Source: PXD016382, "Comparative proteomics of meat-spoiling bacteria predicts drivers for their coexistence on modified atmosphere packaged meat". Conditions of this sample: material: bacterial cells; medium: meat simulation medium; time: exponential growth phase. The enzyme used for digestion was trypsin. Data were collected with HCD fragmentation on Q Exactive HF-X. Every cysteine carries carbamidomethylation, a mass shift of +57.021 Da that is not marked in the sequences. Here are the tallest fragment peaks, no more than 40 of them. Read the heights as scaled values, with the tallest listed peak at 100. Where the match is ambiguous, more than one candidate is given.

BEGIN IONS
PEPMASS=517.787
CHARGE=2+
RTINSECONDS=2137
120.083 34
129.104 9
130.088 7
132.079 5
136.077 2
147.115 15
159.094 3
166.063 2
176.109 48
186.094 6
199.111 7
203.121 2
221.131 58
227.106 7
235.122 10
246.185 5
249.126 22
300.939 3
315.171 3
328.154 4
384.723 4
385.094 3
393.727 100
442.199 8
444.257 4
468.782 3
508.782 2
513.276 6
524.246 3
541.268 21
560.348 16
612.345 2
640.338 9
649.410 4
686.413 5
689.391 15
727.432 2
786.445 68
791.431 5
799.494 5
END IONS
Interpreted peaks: y7++ (393.73), y7+ (786.45), a2+ (221.13), Imm-F (120.08), b2+ (249.13), int PETNV (541.27), y5+ (560.35), y1+ (147.12), y6+ (689.39), int PETNVV (640.34), y1-H2O+ (129.10), int PETN (442.20), y1-NH3+ (130.09), int TP (199.11), int PE (227.11), y2+ (246.19), y7-H2O++ (384.72), int TPE (328.15), int TNV (315.17), p-H2O++ (508.78)
Proposed peptide: FTPETNVVK 99%
PTMs: none; Calculated monoisotopic mass: 1033.5444 Da; Explained intensity: 77%; Cleavages seen: 5 of 8; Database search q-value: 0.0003; From protein: M20/M25/M40 family metallo-hydrolase (RAK27_06580, A0AAW9K1W3); Residues: 293-301; Organism: Carnobacterium maltaromaticum; Observed mass: 1033.559 Da